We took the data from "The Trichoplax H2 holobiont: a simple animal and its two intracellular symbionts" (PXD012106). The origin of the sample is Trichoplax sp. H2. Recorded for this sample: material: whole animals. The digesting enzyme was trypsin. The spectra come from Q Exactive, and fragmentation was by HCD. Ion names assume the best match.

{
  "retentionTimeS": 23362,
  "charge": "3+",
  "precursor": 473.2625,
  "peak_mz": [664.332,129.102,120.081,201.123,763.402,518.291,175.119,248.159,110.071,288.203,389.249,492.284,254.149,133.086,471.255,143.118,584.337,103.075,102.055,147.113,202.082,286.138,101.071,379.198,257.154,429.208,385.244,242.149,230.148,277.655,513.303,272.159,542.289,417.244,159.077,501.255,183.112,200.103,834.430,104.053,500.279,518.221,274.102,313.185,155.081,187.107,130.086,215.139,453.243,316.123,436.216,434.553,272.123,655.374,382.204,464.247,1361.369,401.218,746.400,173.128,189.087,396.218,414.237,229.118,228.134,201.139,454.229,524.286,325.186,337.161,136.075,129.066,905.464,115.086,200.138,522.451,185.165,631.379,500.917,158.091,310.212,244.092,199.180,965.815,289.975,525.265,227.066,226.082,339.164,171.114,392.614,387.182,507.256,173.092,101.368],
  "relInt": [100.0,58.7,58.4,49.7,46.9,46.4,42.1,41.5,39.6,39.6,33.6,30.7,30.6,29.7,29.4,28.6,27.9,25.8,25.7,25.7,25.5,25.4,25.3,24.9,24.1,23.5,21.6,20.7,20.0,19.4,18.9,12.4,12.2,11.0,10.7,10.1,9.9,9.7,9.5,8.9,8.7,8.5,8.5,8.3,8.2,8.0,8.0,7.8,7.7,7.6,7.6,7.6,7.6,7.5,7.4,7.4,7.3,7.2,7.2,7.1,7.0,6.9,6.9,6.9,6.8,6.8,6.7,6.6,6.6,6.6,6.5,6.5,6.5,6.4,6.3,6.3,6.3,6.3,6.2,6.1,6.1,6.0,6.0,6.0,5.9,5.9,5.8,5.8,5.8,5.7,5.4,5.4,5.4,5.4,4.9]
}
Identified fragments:
- y1+, 147.11
- y2+, 248.16
- y3+, 379.20
- y4+, 492.28
- y6+, 664.33
- y7+, 763.40
- y7++, 382.20
- y8+, 834.43
- y9+, 905.46
- y9++, 453.24
- b2+, 201.12
- b3+, 272.16
- b4+, 385.24
- b5+, 513.30
- b6+, 584.34
- b7+, 655.37
- y1-H2O+, 129.10
- y1-NH3+, 130.09
- y2-H2O+, 230.15
- b2-H2O+, 183.11
- b3-H2O+, 254.15
- a2+, 173.13
- internal-AVG, 228.13
- internal-AAV, 242.15
- internal-VGD, 272.12
- internal-GDL, 286.14
- internal-AIQ, 313.19
- imm Q, 101.07
- imm M, 104.05
Likeliest peptide: ISAIQAAVGDLMTK
Match confidence: 99%
Formula: C61H108N16O20S
Cleavages seen: 11 of 13
Order not fixed by the main ion series: I1-S2, G9-D10